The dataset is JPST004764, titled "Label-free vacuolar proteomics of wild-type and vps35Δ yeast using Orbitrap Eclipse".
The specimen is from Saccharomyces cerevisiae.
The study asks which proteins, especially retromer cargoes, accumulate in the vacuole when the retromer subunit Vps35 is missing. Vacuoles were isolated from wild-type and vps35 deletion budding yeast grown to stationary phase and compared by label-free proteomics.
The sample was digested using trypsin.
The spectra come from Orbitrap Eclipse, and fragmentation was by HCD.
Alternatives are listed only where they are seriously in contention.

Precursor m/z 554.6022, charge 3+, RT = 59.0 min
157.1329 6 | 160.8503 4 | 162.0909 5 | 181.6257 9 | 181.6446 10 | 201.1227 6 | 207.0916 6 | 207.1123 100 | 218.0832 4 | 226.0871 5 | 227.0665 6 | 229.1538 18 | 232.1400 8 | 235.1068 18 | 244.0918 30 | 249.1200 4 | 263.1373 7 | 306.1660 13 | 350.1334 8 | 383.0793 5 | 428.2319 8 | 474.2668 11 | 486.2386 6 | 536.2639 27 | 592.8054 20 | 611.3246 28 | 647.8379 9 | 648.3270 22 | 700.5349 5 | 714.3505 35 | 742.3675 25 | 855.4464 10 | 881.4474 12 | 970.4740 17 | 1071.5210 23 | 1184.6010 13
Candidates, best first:
1) SFDQLTDIMHEIGR (99%)
Modified residues: none
Molecular formula: C71H112N20O24S
Monoisotopic mass: 1660.7879 Da
Precursor mass error: -1.9 ppm
Bonds covered: 10 of 13
Peptide ends: one end was not made by the enzyme
Stretches of unproven order: S1-F2, E11-I12, G13-R14
Fragment matches:
232.1400,y2
474.2668,y4
611.3246,y5
306.1660,y5++
742.3675,y6
855.4464,y7
428.2319,y7++
970.4740,y8
1071.5210,y9
536.2639,y9++
1184.6010,y10
592.8054,y10++
714.3505,y12++
235.1068,b2
350.1334,b3
648.3270,y11-NH3++
207.1123,a2
244.0918,int. DQ